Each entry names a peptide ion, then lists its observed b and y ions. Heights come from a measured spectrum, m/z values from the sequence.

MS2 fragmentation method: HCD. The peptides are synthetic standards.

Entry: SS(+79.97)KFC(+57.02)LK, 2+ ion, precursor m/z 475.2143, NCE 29
147.11 | 27 "y1"
255.04 | 1 "b2"
260.20 | 9 "y2"
284.15 | 1 "y4++"
348.20 | 8 "y5++"
420.23 | 23 "y3"
567.30 | 100 "y4"
695.39 | 8 "y5"

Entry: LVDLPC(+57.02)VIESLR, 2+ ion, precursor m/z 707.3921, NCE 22
175.12 | 3 "y1"
213.16 | 17 "b2"
288.20 | 2 "y2"
328.19 | 44 "b3"
375.24 | 4 "y3"
441.27 | 28 "b4"
487.26 | 28 "y8++"
504.28 | 5 "y4"
538.32 | 1 "b5"
543.80 | 8 "y9++"
601.32 | 3 "y10++"
617.36 | 7 "y5"
650.85 | 3 "y11++"
716.43 | 2 "y6"
797.42 | 3 "b7"
876.46 | 5 "y7"
910.51 | 1 "b8"
973.51 | 100 "y8"
1039.55 | 2 "b9"
1086.60 | 6 "y9"
1201.62 | 25 "y10"

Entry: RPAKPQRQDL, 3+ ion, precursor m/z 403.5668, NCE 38
132.10 | 12 "y1"
254.16 | 43 "b2"
266.15 | 16 "y4++"
275.68 | 6 "b5++"
325.20 | 95 "b3"
378.70 | 20 "y6++"
417.76 | 18 "b7++"
442.75 | 8 "y7++"
453.29 | 66 "b4"
531.29 | 31 "y4"
659.35 | 48 "y5"
756.40 | 100 "y6"
955.53 | 8 "y8"
1052.58 | 6 "y9"

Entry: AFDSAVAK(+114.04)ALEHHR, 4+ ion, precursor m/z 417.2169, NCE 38
175.12 | 43 "y1"
219.11 | 13 "b2"
225.12 | 8 "y3++"
312.18 | 36 "y2"
334.14 | 6 "b3"
346.19 | 4 "y5++"
381.70 | 11 "y6++"
421.17 | 3 "b4"
449.24 | 43 "y3"
502.77 | 16 "y7++"
538.29 | 22 "y8++"
578.28 | 36 "y4"
587.83 | 6 "y9++"
623.34 | 3 "y10++"
691.36 | 48 "y5"
746.37 | 3 "b13++"
762.40 | 100 "y6"
1004.54 | 14 "y7"
1075.58 | 14 "y8"

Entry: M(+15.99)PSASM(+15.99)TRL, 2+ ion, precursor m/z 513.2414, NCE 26
132.10 | 5 "y1"
245.10 | 71 "b2"
288.20 | 8 "y2"
312.16 | 13 "y5++"
332.13 | 14 "b3"
389.25 | 28 "y3"
391.20 | 4 "y7++"
403.16 | 9 "b4"
439.72 | 57 "y8++"
447.69 | 18 "b8++"
490.20 | 2 "b5"
536.29 | 21 "y4"
623.32 | 66 "y5"
694.36 | 59 "y6"
781.39 | 100 "y7"
878.44 | 48 "y8"

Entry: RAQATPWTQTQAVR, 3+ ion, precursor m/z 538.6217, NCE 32
175.12 | 22 "y1"
228.15 | 2 "b2"
264.65 | 11 "b5++"
274.19 | 8 "y2"
345.22 | 12 "y3"
356.20 | 7 "b3"
406.21 | 2 "b7++"
427.24 | 22 "b4"
456.74 | 2 "b8++"
473.28 | 24 "y4"
528.29 | 100 "b5"
543.79 | 10 "y9++"
574.33 | 63 "y5"
702.39 | 51 "y6"
803.44 | 60 "y7"
811.42 | 34 "b7"
912.47 | 8 "b8"
989.52 | 12 "y8"
1040.53 | 3 "b9"
1086.57 | 13 "y9"

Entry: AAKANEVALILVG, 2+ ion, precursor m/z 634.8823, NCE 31
175.11 | 33 "y2"
271.18 | 3 "b3"
288.19 | 9 "y3"
342.21 | 2 "b4"
342.69 | 3 "b7++"
378.21 | 23 "b8++"
434.75 | 54 "b9++"
456.26 | 3 "b5"
491.29 | 29 "b10++"
547.83 | 3 "b11++"
585.30 | 6 "b6"
684.37 | 10 "b7"
755.40 | 40 "b8"
868.49 | 100 "b9"
981.57 | 77 "b10"
1094.66 | 28 "b11"

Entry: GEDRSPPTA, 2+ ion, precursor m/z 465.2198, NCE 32
187.07 | 12 "b2"
273.12 | 8 "b5++"
288.16 | 11 "y3"
321.65 | 100 "b6++"
370.17 | 23 "b7++"
385.21 | 10 "y4"
458.20 | 21 "b4"
545.23 | 61 "b5"
642.28 | 14 "b6"
743.37 | 19 "y7"
840.38 | 14 "b8"

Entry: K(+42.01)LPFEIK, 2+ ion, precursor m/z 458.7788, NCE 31
147.11 | 7 "y1"
260.20 | 12 "y2"
284.20 | 12 "b2"
317.18 | 7 "y5++"
389.24 | 7 "y3"
536.31 | 7 "y4"
633.36 | 100 "y5"
657.36 | 1 "b5"
746.44 | 5 "y6"